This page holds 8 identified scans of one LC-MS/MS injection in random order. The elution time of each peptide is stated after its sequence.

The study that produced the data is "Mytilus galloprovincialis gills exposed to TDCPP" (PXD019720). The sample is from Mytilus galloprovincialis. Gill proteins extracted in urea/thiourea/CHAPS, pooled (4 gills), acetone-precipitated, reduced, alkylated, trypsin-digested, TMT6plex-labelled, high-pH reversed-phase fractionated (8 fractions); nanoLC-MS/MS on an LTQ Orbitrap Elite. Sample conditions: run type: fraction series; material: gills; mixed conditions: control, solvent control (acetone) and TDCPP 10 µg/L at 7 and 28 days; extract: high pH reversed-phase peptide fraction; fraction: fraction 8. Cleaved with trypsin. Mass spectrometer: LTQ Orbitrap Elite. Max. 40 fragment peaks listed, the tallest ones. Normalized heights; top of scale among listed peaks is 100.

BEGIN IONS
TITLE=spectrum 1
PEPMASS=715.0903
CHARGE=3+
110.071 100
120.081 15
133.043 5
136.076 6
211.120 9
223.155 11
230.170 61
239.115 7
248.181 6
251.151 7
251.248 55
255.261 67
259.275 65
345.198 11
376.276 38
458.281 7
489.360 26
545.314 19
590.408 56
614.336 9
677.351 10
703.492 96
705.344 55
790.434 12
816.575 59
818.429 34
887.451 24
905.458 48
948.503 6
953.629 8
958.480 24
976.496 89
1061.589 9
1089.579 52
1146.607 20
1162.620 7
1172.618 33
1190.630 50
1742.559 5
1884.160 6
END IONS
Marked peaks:
y1 +K(+229.16)	376.276
y2 +L	489.360
y3 +T	590.408
y4 +L	703.492
y5 +L	816.575
y6 +H	953.629
b1 +(+229.16)-D	345.198
b2 +I	458.281
b3 +S	545.314
b4 +C(+57.02)	705.344
b5 +L	818.429
b6 +S	905.458
b7 +A	976.496
b8 +L	1089.579
b9 +T	1190.630
b6-H2O	887.451
b7-H2O	958.480
b9-H2O	1172.618
a4	677.351
a5	790.434
a7	948.503
a8	1061.589
TH-CO internal	211.120
HL-CO internal	223.155
TH internal	239.115
HL internal	251.151
immonium H	110.071
immonium C(cam)	133.043
whole tag	230.170
Sequence: (+229.16)-DISC(+57.02)LSALTHLLTLK(+229.16)
P(correct): 99%
Eluted at 210.2 min

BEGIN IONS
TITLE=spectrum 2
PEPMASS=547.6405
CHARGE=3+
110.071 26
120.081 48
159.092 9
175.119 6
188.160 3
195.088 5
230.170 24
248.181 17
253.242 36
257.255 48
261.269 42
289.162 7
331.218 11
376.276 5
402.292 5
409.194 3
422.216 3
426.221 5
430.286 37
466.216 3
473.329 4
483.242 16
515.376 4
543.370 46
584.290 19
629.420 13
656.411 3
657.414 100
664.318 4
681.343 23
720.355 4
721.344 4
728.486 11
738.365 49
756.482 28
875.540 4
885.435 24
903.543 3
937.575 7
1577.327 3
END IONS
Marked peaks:
y1 +R	175.119
y3 +GG	289.162
y4 +H	426.221
y5 +G	483.242
y6 +T	584.290
y7 +P	681.343
y8 +G	738.365
y9 +F	885.435
b1 +(+229.16)-T	331.218
b2 +V	430.286
b3 +L	543.370
b4 +N	657.414
b5 +V	756.482
b6 +F	903.543
y4-NH3	409.194
y5-NH3	466.216
y7-NH3	664.318
y8-H2O	720.355
y8-NH3	721.344
a2	402.292
a3	515.376
a4	629.420
a5	728.486
GH internal	195.088
immonium H	110.071
immonium F	120.081
whole tag	230.170
Sequence: (+229.16)-TVLNVFGPTGHGGR
P(correct): 99%
Eluted at 104.4 min

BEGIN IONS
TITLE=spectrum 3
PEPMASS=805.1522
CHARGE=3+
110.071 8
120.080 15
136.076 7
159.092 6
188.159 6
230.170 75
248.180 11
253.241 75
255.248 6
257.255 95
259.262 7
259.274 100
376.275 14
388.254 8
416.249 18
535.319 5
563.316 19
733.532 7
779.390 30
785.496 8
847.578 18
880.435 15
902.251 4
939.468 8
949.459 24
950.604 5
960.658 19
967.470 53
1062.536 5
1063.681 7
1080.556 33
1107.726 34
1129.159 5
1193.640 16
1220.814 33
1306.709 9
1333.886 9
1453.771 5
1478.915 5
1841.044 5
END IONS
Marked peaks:
y1 +K(+229.16)	376.275
y2 +K(+229.16)	733.532
y3 +N	847.578
y4 +L	960.658
y5 +F	1107.726
y6 +L	1220.814
y7 +I	1333.886
b1 +(+229.16)-W	416.249
b2 +F	563.316
b4 +TD	779.390
b5 +T	880.435
b6 +S	967.470
b7 +I	1080.556
b8 +I	1193.640
b9 +L	1306.709
b10 +F	1453.771
b6-H2O	949.459
b7-H2O	1062.536
a1	388.254
a2	535.319
a6	939.468
immonium F	120.080
immonium W	159.092
whole tag	230.170
Sequence: (+229.16)-WFTDTSIILFLNK(+229.16)K(+229.16)
P(correct): 99%
Eluted at 214.9 min

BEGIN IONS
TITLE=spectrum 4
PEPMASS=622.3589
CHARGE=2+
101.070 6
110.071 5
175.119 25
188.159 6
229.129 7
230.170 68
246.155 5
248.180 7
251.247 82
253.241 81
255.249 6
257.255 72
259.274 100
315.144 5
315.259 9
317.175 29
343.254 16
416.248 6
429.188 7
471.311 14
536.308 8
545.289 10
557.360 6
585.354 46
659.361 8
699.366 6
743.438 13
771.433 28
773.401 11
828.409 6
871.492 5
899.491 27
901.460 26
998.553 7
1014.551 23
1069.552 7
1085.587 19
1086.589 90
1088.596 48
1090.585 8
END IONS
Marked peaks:
y1 +R	175.119
y2 +A	246.155
y5 +WQV	659.361
y6 +N	773.401
y7 +Q	901.460
b1 +(+229.16)-L	343.254
b2 +Q	471.311
b3 +N	585.354
b4 +W	771.433
b5 +Q	899.491
b6 +V	998.553
y2-NH3	229.129
a1	315.259
a3	557.360
a4	743.438
a5	871.492
QNW internal	429.188
immonium Q	101.070
whole tag	230.170
Sequence: (+229.16)-LQNWQVAR
P(correct): 99%
Eluted at 100.4 min

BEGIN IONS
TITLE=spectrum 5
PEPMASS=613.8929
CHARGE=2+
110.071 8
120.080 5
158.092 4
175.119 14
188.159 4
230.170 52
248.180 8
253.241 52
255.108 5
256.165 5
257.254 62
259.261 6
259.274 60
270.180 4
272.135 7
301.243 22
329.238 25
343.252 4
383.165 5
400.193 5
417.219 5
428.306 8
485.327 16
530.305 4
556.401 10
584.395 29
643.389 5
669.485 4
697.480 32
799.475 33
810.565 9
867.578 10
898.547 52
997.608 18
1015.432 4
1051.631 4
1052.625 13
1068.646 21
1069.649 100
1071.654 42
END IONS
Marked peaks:
y1 +R	175.119
y4 +GAN	417.219
y5 +L	530.305
y6 +L	643.389
y8 +GV	799.475
y9 +V	898.547
b1 +(+229.16)-V	329.238
b2 +V	428.306
b3 +G	485.327
b4 +V	584.395
b5 +L	697.480
b6 +L	810.565
b7 +G	867.578
y1-NH3	158.092
y2-NH3	272.135
y4-NH3	400.193
a1	301.243
a4	556.401
a5	669.485
VGV internal	256.165
GVL internal	270.180
whole tag	230.170
Sequence: (+229.16)-VVGVLLGANR
P(correct): 99%
Eluted at 133.3 min

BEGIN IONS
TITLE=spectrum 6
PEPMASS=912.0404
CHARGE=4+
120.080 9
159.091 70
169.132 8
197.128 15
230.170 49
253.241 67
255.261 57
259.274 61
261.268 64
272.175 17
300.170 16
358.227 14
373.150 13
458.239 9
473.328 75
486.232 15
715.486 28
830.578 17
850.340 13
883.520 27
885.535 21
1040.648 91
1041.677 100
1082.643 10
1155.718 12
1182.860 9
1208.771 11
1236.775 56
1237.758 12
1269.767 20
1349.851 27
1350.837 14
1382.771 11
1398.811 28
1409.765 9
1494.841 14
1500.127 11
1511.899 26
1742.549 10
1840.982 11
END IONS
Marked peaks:
y2 +PK(+229.16)	473.328
y3 +K(+229.16)	830.578
y5 +PN	1041.677
y6 +N	1155.718
y7 +N	1269.767
y8 +E	1398.811
y9 +L	1511.899
b1 +(+229.16)-Q	358.227
b2 +K(+229.16)	715.486
b5 +PID	1040.648
b7 +PV	1236.775
b8 +I	1349.851
a7	1208.771
PV-CO internal	169.132
PV internal	197.128
IW-CO internal	272.175
IW internal	300.170
ADW internal	373.150
WLAD internal	486.232
immonium W	159.091
whole tag	230.170
Sequence: (+229.16)-QK(+229.16)PIDPVIWLADWLLENNPNK(+229.16)PK(+229.16)
P(correct): 99%
Eluted at 236.1 min

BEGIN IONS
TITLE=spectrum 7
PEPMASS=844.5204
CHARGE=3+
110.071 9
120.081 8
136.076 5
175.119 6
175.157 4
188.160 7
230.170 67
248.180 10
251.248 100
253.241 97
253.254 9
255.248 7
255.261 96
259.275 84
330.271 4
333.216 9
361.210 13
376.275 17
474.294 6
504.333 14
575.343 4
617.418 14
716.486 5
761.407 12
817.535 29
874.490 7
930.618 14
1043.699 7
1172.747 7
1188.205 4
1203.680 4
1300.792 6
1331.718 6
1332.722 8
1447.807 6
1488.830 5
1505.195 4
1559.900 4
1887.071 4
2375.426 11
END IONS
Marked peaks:
y1 +K(+229.16)	376.275
y2 +Q	504.333
y3 +L	617.418
y4 +V	716.486
y5 +T	817.535
y6 +I	930.618
y7 +L	1043.699
y8 +E	1172.747
y9 +Q	1300.792
b1 +(+229.16)-M	361.210
b2 +L	474.294
b3 +T	575.343
b5 +GE	761.407
b6 +L	874.490
a1	333.216
whole tag	230.170
Sequence: (+229.16)-MLTGELK(+229.16)QELITVLQK(+229.16)
P(correct): 99%
Eluted at 209.5 min

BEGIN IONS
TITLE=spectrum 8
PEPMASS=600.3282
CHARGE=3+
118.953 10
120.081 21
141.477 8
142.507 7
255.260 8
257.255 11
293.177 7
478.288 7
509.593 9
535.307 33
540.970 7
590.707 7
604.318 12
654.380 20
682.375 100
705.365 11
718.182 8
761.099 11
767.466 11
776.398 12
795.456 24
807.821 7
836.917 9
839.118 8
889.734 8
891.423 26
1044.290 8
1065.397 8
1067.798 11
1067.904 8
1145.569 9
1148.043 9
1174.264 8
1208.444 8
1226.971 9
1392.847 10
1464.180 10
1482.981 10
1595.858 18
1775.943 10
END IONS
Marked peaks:
y5	604.318
y6 +T	705.365
y7 +A	776.398
y8 +D	891.423
b2 +(+229.16)-TF	478.288
b3 +G	535.307
b4 +F	682.375
b5 +L	795.456
a4	654.380
a5	767.466
immonium F	120.081
Sequence: (+229.16)-TFGFLLDATSGVWR
P(correct): 99%
Eluted at 215.5 min